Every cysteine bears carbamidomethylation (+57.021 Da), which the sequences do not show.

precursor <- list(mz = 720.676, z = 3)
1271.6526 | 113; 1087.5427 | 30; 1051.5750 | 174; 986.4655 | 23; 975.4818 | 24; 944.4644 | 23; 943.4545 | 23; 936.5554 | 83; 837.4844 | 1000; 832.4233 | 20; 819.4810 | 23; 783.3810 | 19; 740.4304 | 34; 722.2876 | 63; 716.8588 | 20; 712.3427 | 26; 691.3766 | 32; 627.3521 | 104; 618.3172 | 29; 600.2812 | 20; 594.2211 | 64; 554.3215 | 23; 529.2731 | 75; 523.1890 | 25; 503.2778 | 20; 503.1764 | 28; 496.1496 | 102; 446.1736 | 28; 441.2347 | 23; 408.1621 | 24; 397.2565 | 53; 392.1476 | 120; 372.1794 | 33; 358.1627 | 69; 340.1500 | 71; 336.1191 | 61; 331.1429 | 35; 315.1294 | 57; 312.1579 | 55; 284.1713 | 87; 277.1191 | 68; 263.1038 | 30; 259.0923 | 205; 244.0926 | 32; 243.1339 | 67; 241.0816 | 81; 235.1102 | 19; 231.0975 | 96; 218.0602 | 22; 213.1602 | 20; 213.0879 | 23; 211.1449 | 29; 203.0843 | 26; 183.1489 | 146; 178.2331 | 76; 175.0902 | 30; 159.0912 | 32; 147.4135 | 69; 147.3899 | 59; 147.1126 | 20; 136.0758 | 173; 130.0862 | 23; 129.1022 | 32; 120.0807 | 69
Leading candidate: EEVLEECGYDVPITELHK
Reliability: 0.99
Calculated monoisotopic mass: 2159.0093 Da
Matched intensity: 70%
Organism: Trichoplusia ni
Measured neutral mass: 2159.006 Da
Order not shown by the fragments: L4-E5, E6-C7, G8-Y9, T14-E15
Fragment ions: 147.1126 is y1 | 284.1713 is y2 | 397.2565 is y3 | 627.3521 is y5 | 740.4304 is y6 | 837.4844 is y7 | 936.5554 is y8 | 1051.5750 is y9 | 1271.6526 is y11 | 259.0923 is b2 | 358.1627 is b3 | 600.2812 is b5 | 129.1022 is y1-H2O | 130.0862 is y1-NH3 | 819.4810 is y7-H2O | 241.0816 is b2-H2O | 340.1500 is b3-H2O | 231.0975 is a2 | 183.1489 is internal PI-CO | 211.1449 is internal PI | 213.1602 is internal VL | 218.0602 is internal CG | 243.1339 is internal LE | 312.1579 is internal DVP | 336.1191 is internal GYD | 372.1794 is internal LEE | 441.2347 is internal PITE | 496.1496 is internal CGYD | 554.3215 is internal PITEL | 691.3766 is internal PITELH | 136.0758 is imm(Y)

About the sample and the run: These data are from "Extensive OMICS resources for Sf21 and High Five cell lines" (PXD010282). The study covers Spodoptera frugiperda and Trichoplusia ni. For digestion, trypsin was used. The peak lists were processed by MaxQuant, which moves fragments of known charge to their 1+ m/z.